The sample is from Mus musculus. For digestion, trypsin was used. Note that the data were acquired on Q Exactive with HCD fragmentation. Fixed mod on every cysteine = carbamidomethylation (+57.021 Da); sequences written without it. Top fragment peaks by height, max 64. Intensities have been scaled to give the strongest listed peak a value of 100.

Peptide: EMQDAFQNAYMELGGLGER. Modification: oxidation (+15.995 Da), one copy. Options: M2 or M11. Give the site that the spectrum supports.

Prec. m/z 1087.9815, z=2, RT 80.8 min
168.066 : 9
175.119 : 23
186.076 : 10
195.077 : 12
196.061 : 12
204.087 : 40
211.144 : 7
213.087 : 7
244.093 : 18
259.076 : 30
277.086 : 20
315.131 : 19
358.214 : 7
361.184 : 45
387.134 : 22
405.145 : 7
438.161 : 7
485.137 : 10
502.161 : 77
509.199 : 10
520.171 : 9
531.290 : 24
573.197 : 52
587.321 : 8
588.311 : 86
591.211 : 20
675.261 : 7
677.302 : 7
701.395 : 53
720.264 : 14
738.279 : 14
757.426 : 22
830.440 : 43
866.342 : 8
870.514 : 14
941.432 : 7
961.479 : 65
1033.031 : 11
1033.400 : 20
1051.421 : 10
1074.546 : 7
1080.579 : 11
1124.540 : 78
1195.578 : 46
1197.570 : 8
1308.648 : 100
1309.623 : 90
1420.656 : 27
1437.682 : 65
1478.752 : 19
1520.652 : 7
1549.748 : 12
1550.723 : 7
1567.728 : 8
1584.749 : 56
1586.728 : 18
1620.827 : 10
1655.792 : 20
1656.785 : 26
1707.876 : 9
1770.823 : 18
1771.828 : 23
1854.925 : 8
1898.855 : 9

The evidence from y10 at 1124.540, y12 at 1309.623 and y13 at 1437.682 fits M2 and not M11. The site is M2, that is, EM[+15.9949]QDAFQNAYMELGGLGER.

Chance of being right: 99%
Annotation:
ion	m/z
y1	175.12
y3	361.18
y5	531.29
y6	588.31
y7	701.40
y8	830.44
y9	961.48
y10	1124.54
y11	1195.58
y12	1309.62
y13	1437.68
y14	1584.75
y15	1655.79
y16	1770.82
b2	277.09
b3	405.15
b4	520.17
b5	591.21
b6	738.28
b7	866.34
b9	1051.42
y13-NH3	1420.66
y14-NH3	1567.73
y17-NH3²⁺	941.43
b2-CH4SO	213.09
b2-H2O	259.08
b3-H2O	387.13
b4-H2O	502.16
b5-H2O	573.20
b6-H2O	720.26
b9-H2O	1033.40
int. QD	244.09
int. QDA	315.13
y15 isotope	1656.79
y16 isotope	1771.83